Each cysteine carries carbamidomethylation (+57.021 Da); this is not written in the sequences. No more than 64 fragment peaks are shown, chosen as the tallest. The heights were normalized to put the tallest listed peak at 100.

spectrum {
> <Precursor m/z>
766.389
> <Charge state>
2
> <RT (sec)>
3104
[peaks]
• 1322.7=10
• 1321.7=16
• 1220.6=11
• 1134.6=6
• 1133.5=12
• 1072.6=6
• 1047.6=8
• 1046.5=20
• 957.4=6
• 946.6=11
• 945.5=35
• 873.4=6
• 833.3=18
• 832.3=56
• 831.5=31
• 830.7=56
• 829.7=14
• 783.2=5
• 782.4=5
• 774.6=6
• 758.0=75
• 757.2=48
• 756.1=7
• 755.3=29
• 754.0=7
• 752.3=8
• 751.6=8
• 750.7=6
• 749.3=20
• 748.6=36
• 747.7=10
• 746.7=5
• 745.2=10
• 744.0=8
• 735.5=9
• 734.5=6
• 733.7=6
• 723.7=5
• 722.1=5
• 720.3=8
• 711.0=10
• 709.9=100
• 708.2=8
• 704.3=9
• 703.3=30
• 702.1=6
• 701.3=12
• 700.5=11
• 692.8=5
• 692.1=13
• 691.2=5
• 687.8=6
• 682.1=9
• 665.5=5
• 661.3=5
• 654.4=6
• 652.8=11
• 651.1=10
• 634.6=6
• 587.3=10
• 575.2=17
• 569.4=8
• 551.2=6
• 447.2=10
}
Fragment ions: 447.2 -> y4; 575.2 -> y5 +Q; 703.3 -> y6 +Q; 832.3 -> y7 +E; 945.5 -> y8 +I; 1046.5 -> y9 +T; 1133.5 -> y10 +S; 1220.6 -> y11 +S; 1321.7 -> y12 +T; 661.3 -> y12++; 709.9 -> y13++ +P; 587.3 -> b6; 700.5 -> b7 +I; 829.7 -> b8 +E; 957.4 -> b9 +Q; 569.4 -> b6-H2O; 757.2 -> precursor-H2O++; 704.3 -> y6 iso1; 833.3 -> y7 iso1; 946.6 -> y8 iso1; 1047.6 -> y9 iso1; 1134.6 -> y10 iso1; 1322.7 -> y12 iso1
Putative peptide: IPTSSTIEQQNSAR
Certainty: 99%
Calculated mass: 1530.7638 Da | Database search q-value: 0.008 | Specificity: one end was not made by the enzyme

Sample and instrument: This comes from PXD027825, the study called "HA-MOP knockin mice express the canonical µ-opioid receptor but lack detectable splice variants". Organism of origin: Mus musculus. HA-tagged mu-opioid receptor (HA-MOP) knock-in mice were used to immunoisolate the receptor from brain, to map agonist-induced phosphorylation and to look for peptides of proposed C-terminal splice variants. Mice received saline, morphine, fentanyl or etonitazene, and the HA-MOP gel band of each brain immunoprecipitate was analysed by repeated nanoLC-MS/MS injections. Recorded for this sample: material: brain HA immunoprecipitate, HA-MOP gel band; genotype: HA-MOP knock-in (HA-tagged Oprm1); treatment: fentanyl; dose: 300 µg/kg i.p; time: 15 min; extract: anti-HA immunoprecipitation, in-gel tryptic digest. Protein digestion was performed with trypsin. Fragmentation was carried out by CID, with LTQ Orbitrap Velos as the instrument. The fragment scans are low resolution (about ±0.5 m/z).